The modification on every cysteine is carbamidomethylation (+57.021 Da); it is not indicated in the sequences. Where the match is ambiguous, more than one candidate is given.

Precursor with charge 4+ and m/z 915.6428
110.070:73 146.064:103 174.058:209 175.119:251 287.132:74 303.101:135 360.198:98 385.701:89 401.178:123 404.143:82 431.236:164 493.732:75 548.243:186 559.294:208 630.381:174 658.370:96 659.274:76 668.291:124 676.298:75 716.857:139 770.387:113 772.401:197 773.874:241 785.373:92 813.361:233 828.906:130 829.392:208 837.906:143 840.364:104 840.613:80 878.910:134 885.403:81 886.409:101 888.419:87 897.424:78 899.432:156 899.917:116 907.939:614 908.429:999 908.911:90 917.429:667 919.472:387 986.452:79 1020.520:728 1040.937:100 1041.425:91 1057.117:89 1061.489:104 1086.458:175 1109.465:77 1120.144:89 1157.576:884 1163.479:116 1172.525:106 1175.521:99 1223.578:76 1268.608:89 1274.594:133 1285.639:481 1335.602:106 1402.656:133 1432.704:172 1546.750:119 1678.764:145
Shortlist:
1. [Acetyl]-METSGSLQDHSQVHGESEDLDYGETDSHKQDR [strong]
Mods: acetylation on the N-terminus
Molecular formula: C147H223N45O63S
Theoretical neutral mass: 3658.5350 Da
Error: +1.9 ppm
Matched intensity: 17%
Species: Bos taurus
Residues whose order the peaks leave open: G5-V13, G15-D21, G23-E24, S27-D31
Fragment matches: 110.070 is immonium H, 146.064 is a1, 174.058 is b1, 175.119 is y1, 303.101 is b2, 385.701 is y6++, 401.178 is y3-NH3, 404.143 is b3, 493.732 is y8++, 668.291 is y11++, 770.387 is y6, 885.403 is y7, 986.452 is y8, 1040.937 is y18++, 1057.117 is y28+++, 1109.465 is y19++, 1172.525 is y10, 1335.602 is y11

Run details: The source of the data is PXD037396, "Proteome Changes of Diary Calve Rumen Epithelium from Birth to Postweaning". The sample is from Bos taurus. Sample details: strain: Holstein; material: rumen epithelium. Protease for the digest: trypsin. For these measurements the instrument was Q Exactive HF and fragmentation was done by HCD.